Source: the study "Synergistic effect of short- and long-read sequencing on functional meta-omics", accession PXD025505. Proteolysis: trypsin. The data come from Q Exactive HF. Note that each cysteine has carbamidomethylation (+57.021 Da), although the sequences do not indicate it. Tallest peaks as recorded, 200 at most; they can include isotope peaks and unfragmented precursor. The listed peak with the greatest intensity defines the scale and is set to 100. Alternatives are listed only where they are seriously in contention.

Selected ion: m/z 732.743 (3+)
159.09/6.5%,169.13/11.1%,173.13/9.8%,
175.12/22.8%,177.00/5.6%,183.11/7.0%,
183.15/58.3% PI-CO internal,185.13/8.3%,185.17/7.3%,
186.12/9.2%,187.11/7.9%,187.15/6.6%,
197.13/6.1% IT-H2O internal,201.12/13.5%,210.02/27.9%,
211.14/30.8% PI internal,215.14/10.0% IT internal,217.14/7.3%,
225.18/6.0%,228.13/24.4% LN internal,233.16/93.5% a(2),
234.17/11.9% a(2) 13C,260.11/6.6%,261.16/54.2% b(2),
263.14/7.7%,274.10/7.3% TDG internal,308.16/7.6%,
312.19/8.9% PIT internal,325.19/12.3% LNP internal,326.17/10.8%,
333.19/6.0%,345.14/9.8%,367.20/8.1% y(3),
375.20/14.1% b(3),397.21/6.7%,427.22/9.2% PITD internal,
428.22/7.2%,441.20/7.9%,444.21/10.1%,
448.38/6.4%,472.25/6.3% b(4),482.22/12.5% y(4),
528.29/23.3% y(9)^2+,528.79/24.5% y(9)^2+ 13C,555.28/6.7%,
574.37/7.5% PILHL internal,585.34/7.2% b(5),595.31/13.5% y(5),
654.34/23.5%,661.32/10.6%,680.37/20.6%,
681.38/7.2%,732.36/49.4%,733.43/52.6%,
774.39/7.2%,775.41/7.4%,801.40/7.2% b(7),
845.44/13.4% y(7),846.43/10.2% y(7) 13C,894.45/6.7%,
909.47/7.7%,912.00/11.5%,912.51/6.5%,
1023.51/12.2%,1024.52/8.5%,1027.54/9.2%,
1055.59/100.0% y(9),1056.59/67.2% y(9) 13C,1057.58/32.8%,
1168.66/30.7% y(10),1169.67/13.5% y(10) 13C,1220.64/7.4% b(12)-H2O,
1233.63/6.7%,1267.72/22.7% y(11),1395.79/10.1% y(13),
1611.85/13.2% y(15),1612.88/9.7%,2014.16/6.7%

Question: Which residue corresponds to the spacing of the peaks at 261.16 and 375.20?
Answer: Gap of 114.04 observed, consistent with residue mass 114.04 for asparagine (N).

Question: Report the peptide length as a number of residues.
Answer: Residue count: 20.

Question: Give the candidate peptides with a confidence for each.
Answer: FLNPITDGAVLPILHLN[Deamidated]GYK
Confidence: very high
Close rivals: none

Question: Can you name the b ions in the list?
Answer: b2, b3, b4, b5 and b7.

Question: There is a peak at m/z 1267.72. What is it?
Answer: m/z 1267.72 represents y(11), namely the last 11 residues (VLPILHLNGYK), charge 1+.

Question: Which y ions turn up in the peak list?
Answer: y3, y4, y5, y7, y9, y10, y11, y13 and y15.

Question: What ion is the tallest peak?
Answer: m/z: 1055.59 | Ion: y(9) | Description: the last 9 residues (PILHLNGYK), charge 1+